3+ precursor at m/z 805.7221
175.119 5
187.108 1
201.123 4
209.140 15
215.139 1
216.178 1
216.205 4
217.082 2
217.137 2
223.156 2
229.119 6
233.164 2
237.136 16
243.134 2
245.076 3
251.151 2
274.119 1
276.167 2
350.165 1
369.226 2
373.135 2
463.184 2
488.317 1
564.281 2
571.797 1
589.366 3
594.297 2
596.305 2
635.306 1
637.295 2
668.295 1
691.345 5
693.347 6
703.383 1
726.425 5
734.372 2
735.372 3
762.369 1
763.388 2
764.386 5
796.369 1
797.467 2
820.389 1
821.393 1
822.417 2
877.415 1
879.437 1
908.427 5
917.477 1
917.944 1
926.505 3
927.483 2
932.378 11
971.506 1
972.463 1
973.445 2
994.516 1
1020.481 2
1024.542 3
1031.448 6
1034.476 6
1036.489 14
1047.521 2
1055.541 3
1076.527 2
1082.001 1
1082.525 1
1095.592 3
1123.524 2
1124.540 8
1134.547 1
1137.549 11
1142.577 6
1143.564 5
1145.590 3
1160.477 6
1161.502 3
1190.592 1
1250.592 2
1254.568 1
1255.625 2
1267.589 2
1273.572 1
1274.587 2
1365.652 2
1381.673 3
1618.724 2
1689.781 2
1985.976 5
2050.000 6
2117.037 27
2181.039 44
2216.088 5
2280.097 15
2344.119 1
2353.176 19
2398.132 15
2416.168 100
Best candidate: IRC(cam)EEEDVELSEEAHTVLTR
Certainty: 90%
Formula: C99H163N29O39S; Error: +2.5 ppm; Cleavages seen: 12 of 19; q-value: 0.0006; Source protein: RuvB-like 2 (ruvbl2, P83571); Location: 373-392; Species: Danio rerio
Ion assignments: b7 932.378, b9 1160.477, y10 1142.577, b8 1031.448, y6 726.425, y1 175.119, y5 589.366, y9 1055.541, y8 926.505, b10 M+1 1274.587, b10²⁺ 637.295, y7 797.467, y2 276.167, b10 1273.572, y10²⁺ 571.797, y4 488.317

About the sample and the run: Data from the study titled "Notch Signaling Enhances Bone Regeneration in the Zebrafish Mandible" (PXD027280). Sample organism: Danio rerio. The sample: material: regenerating mandible tissue. Cleaved with trypsin. Acquisition instrument: Q Exactive HF. The peak lists were processed by MaxQuant, which moves fragments of known charge to their 1+ m/z.